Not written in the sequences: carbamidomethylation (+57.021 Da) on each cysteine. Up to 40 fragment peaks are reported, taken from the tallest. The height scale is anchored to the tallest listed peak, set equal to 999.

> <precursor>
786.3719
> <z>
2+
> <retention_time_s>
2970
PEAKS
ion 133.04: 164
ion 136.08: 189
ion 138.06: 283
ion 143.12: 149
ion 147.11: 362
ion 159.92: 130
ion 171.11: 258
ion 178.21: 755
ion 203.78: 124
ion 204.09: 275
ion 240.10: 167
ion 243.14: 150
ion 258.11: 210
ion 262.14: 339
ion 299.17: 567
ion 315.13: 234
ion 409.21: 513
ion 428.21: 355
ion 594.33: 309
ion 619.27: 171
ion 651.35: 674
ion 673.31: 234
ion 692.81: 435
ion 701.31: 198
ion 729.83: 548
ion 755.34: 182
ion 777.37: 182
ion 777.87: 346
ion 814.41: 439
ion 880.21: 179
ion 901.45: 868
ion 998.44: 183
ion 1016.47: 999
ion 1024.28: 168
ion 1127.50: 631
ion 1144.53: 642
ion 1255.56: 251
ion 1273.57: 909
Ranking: {"LGQEQDSYGGKFDK": 0.99}
Modifications: none; Molecular formula: C68H102N18O25; Monoisotopic mass: 1570.7264 Da; Bond coverage: 12 of 13; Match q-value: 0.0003; Source protein: Pentraxin family member (APCS, F7H1V9); Protein's organism: Macaca mulatta; Observed mass: 1570.729 Da; Residues whose order the peaks leave open: G10-K11
Marked peaks:
  1016.47 y9
  1273.57 y11
  901.45 y8
  651.35 y6
  1144.53 y10
  1127.50 y10-17
  299.17 b3
  729.83 y13^2+
  409.21 y3
  814.41 y7
  692.81 y12-17^2+
  147.11 y1
  428.21 b4
  262.14 y2
  594.33 y5
  171.11 b2
  1255.56 y11-18
  315.13 int(GQE)
  258.11 int(QE)
  136.08 Imm-Y
  777.37 prec-18^2+
  240.10 int(QE-18)
  143.12 a2

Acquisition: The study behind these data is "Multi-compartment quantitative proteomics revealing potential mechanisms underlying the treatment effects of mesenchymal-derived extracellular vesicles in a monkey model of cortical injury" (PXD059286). Sample species: Macaca mulatta. High Select depletion of abundant plasma proteins, detergent-cocktail extraction, precipitation and on-pellet trypsin digestion (SEPOD); nano-LC on 65 cm CSH C18 column, 180 min gradient, Orbitrap Fusion Lumos DDA, 240k MS1, HCD MS2 in Orbitrap. Conditions of this sample: material: depleted plasma; health: cortical injury of primary motor cortex; time: 14 days after injury (before second infusion). The digesting enzyme was trypsin. Spectra were recorded on Orbitrap Fusion Lumos using HCD fragmentation.